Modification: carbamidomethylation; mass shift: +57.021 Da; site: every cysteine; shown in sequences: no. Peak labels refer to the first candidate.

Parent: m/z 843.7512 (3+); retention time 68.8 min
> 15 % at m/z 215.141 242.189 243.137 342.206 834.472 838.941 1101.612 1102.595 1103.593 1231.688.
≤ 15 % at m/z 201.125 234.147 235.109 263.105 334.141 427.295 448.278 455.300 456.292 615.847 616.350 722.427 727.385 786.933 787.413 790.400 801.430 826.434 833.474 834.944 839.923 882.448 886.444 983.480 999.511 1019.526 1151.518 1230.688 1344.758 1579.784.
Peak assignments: 215.141 -> a2, 234.147 -> y2, 243.137 -> b2, 342.206 -> internal-DLL, 727.385 -> y7, 790.400 -> y15²⁺, 826.434 -> y8, 838.941 -> y16²⁺, 882.448 -> y17²⁺, 983.480 -> y19²⁺, 1579.784 -> y15
Best match: LEASYSDSPPGEEDLLVHVAEGSK, 90%
Organism: Homo sapiens
Residues the ladder does not order: L1-E2, A3-Y5, S6-D7, P10-L16, H18-G22, S23-K24

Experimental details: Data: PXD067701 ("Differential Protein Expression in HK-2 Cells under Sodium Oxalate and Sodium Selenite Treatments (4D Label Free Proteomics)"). The sample under study is from Homo sapiens. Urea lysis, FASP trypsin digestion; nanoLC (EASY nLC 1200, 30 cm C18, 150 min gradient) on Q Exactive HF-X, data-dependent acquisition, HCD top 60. Recorded for this sample: strain: HK-2; material: cells. Peptides were generated by digestion with trypsin. The method of fragmentation was HCD.